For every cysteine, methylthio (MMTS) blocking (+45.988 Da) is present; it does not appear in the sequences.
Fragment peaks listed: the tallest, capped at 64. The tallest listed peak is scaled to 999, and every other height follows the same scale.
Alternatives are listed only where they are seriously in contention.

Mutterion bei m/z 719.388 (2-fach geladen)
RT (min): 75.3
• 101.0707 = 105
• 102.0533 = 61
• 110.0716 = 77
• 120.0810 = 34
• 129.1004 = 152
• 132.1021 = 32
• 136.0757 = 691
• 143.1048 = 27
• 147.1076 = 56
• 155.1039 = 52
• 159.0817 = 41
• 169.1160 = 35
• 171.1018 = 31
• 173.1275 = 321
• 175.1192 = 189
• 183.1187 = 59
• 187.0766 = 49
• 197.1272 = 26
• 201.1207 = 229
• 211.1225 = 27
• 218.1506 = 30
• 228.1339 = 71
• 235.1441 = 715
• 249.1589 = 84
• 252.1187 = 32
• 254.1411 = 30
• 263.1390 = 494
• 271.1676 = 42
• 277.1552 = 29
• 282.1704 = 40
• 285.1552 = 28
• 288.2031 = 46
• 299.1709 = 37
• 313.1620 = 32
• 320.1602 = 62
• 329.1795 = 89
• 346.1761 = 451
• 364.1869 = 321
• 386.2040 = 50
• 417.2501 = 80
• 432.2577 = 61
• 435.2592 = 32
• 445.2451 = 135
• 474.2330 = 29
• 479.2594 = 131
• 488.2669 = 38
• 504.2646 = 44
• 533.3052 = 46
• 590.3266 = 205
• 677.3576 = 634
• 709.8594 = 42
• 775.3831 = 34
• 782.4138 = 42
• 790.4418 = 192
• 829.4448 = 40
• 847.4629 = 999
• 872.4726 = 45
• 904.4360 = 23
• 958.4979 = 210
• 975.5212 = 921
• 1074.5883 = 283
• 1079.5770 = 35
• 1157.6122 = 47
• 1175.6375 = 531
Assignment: YVTVQGISGTGSLR
ID confidence: 0.99
Modifications: none
Monoisotopic mass: 1436.7623 Da
Share of listed intensity explained: 78%
Cleavages seen: 11 of 13
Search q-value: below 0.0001
Source protein: Aspartate aminotransferase, mitochondrial (GOT2, P00508)
Order taken from the database: Y1-V2, G11-S12
Annotation: Imm-Q at 101.07, Imm-Y at 136.08, y1+ at 175.12, int. VQ at 228.13, a2+ at 235.14, b2+ at 263.14, int. VQG at 285.16, y2+ at 288.20, int. QGI at 299.17, int. TVQ at 329.18, b3-H2O+ at 346.18, b3+ at 364.19, int. TVQG at 386.20, y4+ at 432.26, b4-H2O+ at 445.25, y10-H2O++ at 479.26, y10++ at 488.27, y5+ at 533.31, y6+ at 590.33, y7+ at 677.36, y8+ at 790.44, y9-H2O+ at 829.44, y9+ at 847.46, y10-NH3+ at 958.50, y10+ at 975.52, y11+ at 1074.59, y12+ at 1175.64

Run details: The sample originates from Gallus gallus. Cleaved with trypsin. The measurements were made on Q Exactive.